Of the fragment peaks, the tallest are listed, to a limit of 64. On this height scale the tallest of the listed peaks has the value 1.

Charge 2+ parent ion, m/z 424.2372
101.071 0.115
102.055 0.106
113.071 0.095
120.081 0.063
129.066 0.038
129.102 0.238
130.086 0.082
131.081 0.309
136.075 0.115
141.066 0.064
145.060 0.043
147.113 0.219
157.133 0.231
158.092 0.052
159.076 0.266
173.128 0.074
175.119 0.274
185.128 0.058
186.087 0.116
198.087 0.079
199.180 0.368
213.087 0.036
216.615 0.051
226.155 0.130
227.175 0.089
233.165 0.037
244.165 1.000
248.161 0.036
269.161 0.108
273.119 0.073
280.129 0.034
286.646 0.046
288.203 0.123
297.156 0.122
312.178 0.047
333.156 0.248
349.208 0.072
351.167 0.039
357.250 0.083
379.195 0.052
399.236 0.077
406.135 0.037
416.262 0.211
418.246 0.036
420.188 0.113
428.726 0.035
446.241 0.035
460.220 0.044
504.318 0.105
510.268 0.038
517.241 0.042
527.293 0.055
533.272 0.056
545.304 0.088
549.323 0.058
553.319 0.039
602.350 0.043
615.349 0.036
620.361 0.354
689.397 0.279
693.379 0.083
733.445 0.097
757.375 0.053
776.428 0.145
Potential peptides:
1. ASGQFIPK (0.99)
Mods: none
Formula: C39H62N10O11
Mass error: -0.1 ppm
Backbone bonds with an ion: 6 of 7
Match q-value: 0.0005
Protein: Nicotinate phosphoribosyltransferase (pncB, C0D3Q3)
Protein's organism: [Clostridium] asparagiforme
Residues the ladder does not order: G3-Q4
Explained peaks: 101.071 -> imm(Q), 120.081 -> imm(F), 129.102 -> y1-H2O, 130.086 -> y1-NH3, 131.081 -> a2, 141.066 -> b2-H2O, 147.113 -> y1, 159.076 -> b2, 198.087 -> b3-H2O, 226.155 -> y2-H2O, 244.165 -> y2, 273.119 -> int SGQ, 333.156 -> int GQF, 357.250 -> y3, 420.188 -> int SGQF, 446.241 -> int GQFI, 504.318 -> y4, 615.349 -> y5-NH3, 689.397 -> y6, 776.428 -> y7
Probably co-isolated: LLATVTTK, 2+, precursor 423.77. Ions: 227.175 -> b2, 248.161 -> y2, 349.208 -> y3, 549.323 -> y5, 620.361 -> y6, 733.445 -> y7

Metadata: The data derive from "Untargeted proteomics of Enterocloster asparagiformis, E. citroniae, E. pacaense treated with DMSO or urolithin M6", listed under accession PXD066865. Sample conditions: material: cell lysate; treatment: vehicle (DMSO); time: 4 h. The digestion used trypsin. The instrument in this experiment was Orbitrap Fusion.